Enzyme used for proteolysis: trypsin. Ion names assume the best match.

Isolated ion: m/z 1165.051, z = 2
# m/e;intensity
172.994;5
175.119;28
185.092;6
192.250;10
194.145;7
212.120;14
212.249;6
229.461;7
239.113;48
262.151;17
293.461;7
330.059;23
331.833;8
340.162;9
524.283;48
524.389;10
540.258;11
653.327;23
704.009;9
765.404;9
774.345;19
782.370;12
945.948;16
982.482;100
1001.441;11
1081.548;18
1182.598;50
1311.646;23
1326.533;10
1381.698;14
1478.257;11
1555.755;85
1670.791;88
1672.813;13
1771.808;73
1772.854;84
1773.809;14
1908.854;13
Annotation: 175.119 (y1); 262.151 (y2); 524.283 (y4); 653.327 (y5); 782.370 (y6); 982.482 (y8); 1081.548 (y9); 1182.598 (y10); 1381.698 (y12); 1555.755 (y14); 1670.791 (y15); 1771.808 (y16); 774.345 (b7); 945.948 (y17-H2O²⁺); 540.258 (b5-H2O); 1001.441 (b10-H2O); 239.113 (internal TH); 340.162 (internal TTH)
Call: FATTHTDSSAQTVSLEEYVSR
Estimated confidence: firm
Formula: C99H153N27O38
Calculated mass: 2328.0870 Da
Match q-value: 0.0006
Neutral mass: 2328.087 Da
Order taken from the database: F1-H5, A10-Q11, S14-L15, Y18-V19